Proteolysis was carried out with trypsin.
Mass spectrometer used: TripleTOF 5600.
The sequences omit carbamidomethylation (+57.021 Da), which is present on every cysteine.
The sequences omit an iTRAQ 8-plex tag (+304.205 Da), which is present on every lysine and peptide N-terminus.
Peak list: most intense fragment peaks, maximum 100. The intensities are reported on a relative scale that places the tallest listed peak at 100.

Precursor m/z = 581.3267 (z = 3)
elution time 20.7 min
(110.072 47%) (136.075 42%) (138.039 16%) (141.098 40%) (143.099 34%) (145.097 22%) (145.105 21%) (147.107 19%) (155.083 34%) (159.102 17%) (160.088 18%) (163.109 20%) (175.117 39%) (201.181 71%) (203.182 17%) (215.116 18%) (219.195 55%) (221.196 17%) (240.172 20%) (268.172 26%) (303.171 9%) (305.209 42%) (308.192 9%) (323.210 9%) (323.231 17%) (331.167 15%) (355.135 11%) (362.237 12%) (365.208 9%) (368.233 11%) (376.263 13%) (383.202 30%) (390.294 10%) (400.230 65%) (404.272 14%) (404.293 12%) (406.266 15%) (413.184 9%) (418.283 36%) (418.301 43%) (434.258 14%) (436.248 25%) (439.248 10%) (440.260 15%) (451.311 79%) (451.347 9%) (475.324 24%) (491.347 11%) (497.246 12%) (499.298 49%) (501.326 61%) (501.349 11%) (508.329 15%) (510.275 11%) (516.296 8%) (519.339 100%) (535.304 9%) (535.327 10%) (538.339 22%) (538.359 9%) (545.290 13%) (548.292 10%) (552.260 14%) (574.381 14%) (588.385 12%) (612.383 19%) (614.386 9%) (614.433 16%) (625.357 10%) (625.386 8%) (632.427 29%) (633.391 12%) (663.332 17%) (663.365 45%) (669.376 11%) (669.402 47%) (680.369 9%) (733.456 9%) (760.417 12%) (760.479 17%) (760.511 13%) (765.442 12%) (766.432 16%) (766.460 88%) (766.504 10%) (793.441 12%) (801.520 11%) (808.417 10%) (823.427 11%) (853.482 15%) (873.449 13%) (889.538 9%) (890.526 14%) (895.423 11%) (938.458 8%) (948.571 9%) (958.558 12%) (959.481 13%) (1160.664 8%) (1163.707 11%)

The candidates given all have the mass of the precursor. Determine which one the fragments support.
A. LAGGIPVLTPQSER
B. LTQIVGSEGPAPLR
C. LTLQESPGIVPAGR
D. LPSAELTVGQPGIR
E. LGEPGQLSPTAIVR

C.

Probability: 99%
Ion assignments:
| m/z | ion |
|---|---|
| 175.117 | y1 |
| 215.116 | y2-17 |
| 383.202 | y4-17 |
| 390.294 | a1 |
| 400.230 | y4 |
| 418.301 | b1 |
| 491.347 | a2 |
| 499.298 | y5 |
| 501.326 | b2-18 |
| 519.339 | b2 |
| 612.383 | y6 |
| 632.427 | b3 |
| 669.402 | y7 |
| 760.479 | b4 |
| 766.460 | y8 |
| 853.482 | y9 |
| 889.538 | b5 |
| 958.558 | b6-18 |